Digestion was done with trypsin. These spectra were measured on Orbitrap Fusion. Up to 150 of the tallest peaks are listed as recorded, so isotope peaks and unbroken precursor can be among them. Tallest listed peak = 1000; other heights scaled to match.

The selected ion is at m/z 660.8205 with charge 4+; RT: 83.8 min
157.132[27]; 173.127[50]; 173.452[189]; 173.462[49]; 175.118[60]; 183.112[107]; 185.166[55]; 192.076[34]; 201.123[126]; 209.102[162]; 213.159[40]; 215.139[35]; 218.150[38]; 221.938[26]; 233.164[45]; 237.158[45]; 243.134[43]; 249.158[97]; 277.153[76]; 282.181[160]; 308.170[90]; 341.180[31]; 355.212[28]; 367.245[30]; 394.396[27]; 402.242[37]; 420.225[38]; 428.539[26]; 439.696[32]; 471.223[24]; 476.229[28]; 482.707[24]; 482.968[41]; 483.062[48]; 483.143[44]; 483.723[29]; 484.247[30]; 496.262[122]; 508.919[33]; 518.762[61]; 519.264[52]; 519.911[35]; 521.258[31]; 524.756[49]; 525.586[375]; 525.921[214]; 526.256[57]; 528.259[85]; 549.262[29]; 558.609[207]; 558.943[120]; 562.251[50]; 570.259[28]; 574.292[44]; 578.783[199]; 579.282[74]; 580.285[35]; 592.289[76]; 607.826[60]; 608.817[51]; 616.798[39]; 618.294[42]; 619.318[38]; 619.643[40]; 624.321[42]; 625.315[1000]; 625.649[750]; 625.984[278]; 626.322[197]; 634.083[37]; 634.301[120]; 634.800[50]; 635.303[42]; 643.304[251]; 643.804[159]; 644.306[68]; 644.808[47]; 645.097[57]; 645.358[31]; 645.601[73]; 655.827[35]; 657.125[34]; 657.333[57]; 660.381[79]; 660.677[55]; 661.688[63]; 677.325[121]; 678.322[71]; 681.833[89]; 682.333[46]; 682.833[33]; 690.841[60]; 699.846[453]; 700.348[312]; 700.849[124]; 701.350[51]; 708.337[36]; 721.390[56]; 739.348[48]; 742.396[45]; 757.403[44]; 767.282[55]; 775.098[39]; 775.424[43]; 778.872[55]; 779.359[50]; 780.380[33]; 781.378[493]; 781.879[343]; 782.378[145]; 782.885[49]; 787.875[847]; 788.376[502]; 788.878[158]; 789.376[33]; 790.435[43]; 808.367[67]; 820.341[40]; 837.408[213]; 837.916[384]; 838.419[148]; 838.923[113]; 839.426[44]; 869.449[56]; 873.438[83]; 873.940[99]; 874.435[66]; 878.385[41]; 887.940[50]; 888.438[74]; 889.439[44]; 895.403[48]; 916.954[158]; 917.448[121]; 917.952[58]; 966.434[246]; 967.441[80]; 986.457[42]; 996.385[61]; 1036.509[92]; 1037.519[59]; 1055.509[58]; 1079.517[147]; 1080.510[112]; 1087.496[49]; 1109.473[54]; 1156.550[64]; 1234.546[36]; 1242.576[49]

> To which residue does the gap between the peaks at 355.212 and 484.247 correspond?
The step is 129.035; glutamate (E) has residue mass 129.043 and matches it.

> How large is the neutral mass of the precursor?
2639.253 Da, found by subtracting 1.00728 from the m/z and multiplying the difference by 4.

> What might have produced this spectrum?
KAGYEQMSALYLETADQEKEHAK (confidence 0.99)

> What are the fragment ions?
m/z 218.150: y2
m/z 355.212: y3
m/z 484.247: y4
m/z 869.449: y7
m/z 1055.509: y9
m/z 528.259: y9++
m/z 1156.550: y10
m/z 578.783: y10++
m/z 643.304: y11++
m/z 699.846: y12++
m/z 781.378: y13++
m/z 521.258: y13+++
m/z 837.916: y14++
m/z 873.438: y15++
m/z 916.954: y16++
m/z 420.225: b4
m/z 549.262: b5
m/z 677.325: b6
m/z 808.367: b7
m/z 895.403: b8
m/z 966.434: b9
m/z 483.723: b9++
m/z 1079.517: b10
m/z 1242.576: b11
m/z 201.123: y2-NH3
m/z 634.301: y11-H2O++
m/z 690.841: y12-H2O++
m/z 183.112: b2-NH3
m/z 579.282: y10++ isotope
m/z 634.800: y11-H2O++ isotope
m/z 635.303: y11-H2O++ 2nd isotope
m/z 643.804: y11++ isotope
m/z 644.306: y11++ 2nd isotope
m/z 644.808: y11++ 3rd isotope
m/z 700.348: y12++ isotope
m/z 700.849: y12++ 2nd isotope
m/z 701.350: y12++ 3rd isotope
m/z 781.879: y13++ isotope
m/z 782.378: y13++ 2nd isotope
m/z 782.885: y13++ 3rd isotope
m/z 838.419: y14++ isotope
m/z 838.923: y14++ 2nd isotope
m/z 839.426: y14++ 3rd isotope
m/z 873.940: y15++ isotope
m/z 874.435: y15++ 2nd isotope
m/z 917.448: y16++ isotope
m/z 917.952: y16++ 2nd isotope
m/z 967.441: b9 isotope

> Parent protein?
Rubrerythrin (ABID13_001890, A0A3E2VDS5, Enterocloster citroniae), residues 37 to 59; number of other genes with the same peptide: 1.

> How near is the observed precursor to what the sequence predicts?
The mass error is -0.3 ppm, as the calculated m/z is 660.8207.